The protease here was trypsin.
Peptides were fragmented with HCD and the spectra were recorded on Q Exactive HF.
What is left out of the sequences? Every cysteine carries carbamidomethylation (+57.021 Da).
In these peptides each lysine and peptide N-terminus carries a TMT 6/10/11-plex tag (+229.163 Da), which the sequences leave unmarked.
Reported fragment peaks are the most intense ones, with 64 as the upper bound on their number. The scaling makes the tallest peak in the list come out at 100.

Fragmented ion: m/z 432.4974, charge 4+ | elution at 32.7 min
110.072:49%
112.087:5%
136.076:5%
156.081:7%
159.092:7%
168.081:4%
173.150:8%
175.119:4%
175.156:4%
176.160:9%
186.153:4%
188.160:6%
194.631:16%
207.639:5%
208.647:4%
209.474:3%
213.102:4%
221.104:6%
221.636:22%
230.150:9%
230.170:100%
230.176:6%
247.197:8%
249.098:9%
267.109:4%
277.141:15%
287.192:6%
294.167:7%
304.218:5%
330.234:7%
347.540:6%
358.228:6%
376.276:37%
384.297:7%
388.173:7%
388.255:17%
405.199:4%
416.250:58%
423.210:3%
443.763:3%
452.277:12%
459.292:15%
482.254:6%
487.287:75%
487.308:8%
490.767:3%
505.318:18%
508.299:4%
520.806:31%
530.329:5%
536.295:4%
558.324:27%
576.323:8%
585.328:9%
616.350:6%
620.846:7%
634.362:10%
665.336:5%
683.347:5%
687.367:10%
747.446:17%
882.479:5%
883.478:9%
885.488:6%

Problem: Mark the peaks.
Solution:
376.276: y_1
505.318: y_2
634.362: y_3
747.446: y_4
452.277: y_5²⁺
520.806: y_6²⁺
347.540: y_6³⁺
585.328: y_7²⁺
620.846: y_8²⁺
416.250: b_1
487.287: b_2
558.324: b_3
687.367: b_4
490.767: b_6²⁺
487.308: y_2-H2O
616.350: y_3-H2O
443.763: y_5-NH3²⁺
576.323: y_7-H2O²⁺
482.254: b_6-NH3²⁺
388.255: a_1
459.292: a_2
530.329: a_3
249.098: int EH-H2O
267.109: int EH
294.167: int HR
405.199: int EHR-H2O
423.210: int EHR
536.295: int EHRL
110.072: immonium H
112.087: immonium R-NH3
159.092: immonium W
230.170: whole tag

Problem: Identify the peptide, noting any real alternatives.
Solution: WAAEHRLEEK (99%)

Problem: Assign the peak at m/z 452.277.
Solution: That's y_5²⁺ at m/z 452.277, in other words the last 5 residues (RLEEK), charge 2+.

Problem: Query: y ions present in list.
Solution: y1, y2, y3, y4, y5, y6, y7 and y8.

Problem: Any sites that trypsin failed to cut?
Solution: 1 missed: after R6.

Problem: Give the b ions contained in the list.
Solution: b1, b2, b3, b4 and b6.